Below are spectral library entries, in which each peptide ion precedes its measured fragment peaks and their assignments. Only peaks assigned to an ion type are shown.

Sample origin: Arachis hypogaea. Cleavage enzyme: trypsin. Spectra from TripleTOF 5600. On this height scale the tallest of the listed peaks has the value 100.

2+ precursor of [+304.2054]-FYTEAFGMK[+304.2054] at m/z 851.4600
'136.074' '2' immonium Y
'305.211' '4' tag ion
'424.282' '4' a1
'451.326' '7' y1
'452.276' '13' b1
'582.355' '2' y2
'587.344' '3' a2
'639.378' '4' y3
'716.390' '3' b3
'786.446' '2' y4
'845.431' '4' b4
'857.474' '2' y5
'916.482' '4' b5
'986.528' '2' y6
'1063.551' '2' b6
'1087.582' '2' y7
'1223.612' '2' a8
'1250.648' '3' y8
'1251.610' '4' b8
'1701.902' '100' precursor
Confidence: firm, 99%

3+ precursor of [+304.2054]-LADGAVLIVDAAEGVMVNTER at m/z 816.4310
'175.121' '41' y1
'305.216' '42' tag ion
'418.297' '78' b1
'618.326' '50' y5
'661.391' '49' b4
'732.406' '100' b5
'831.474' '97' b6
'848.438' '45' y7
'905.465' '68' y8
'944.594' '64' b7
'1034.507' '81' y9
'1057.652' '45' b8
'1176.571' '43' y11
Confidence: firm, 99%

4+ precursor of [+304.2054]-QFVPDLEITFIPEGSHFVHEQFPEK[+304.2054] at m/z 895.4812
'110.071' '12' immonium H
'433.266' '13' b1
'451.322' '14' y1
'455.209' '28' internal PDLE
'580.329' '30' b2
'580.358' '12' y2
'677.399' '42' y3
'679.401' '100' b3
'824.481' '12' y4
'891.481' '17' b5
'935.517' '14' y5-NH3
'986.514' '23' y14^2
'987.010' '35' y14^2 13C
'1004.566' '13' b6
'1133.601' '36' b7
'1246.682' '17' b8
'1329.712' '14' b9-H2O
'1494.808' '11' b10
Confidence: firm, 99%

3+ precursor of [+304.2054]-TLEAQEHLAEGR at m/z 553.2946
'110.072' '100' immonium H
'158.092' '15' y1-NH3
'175.120' '20' y1
'200.101' '9' internal AQ
'215.114' '16' y2-NH3
'232.140' '68' y2
'249.099' '24' internal EH-H2O
'258.107' '9' internal QE
'267.108' '21' internal EH
'305.214' '13' tag ion
'361.184' '18' y3
'406.255' '38' b1
'432.227' '57' y4
'451.231' '10' internal EHLA
'491.347' '10' a2
'519.343' '57' b2
'545.304' '88' y5
'620.398' '9' a3
'648.396' '61' b3
'682.366' '57' y6
'719.432' '24' b4
'811.399' '27' y7
'847.480' '13' b5
'939.455' '10' y8
'976.535' '17' b6
'1010.507' '13' y9
'1085.597' '12' a7
'1113.581' '18' b7
'1657.881' '49' precursor
Confidence: firm, 99%

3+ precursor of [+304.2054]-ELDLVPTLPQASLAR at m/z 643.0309
'158.096' '30' y1-NH3
'175.121' '59' y1
'305.212' '49' tag ion
'359.241' '25' y3
'434.252' '42' b1
'446.272' '17' y4
'500.276' '16' y5-NH3
'645.364' '30' y6
'725.401' '25' y7-NH3
'742.431' '100' y7
'775.455' '30' b4
'874.528' '44' b5
'956.557' '17' y9
'1053.590' '82' y10
Confidence: firm, 99%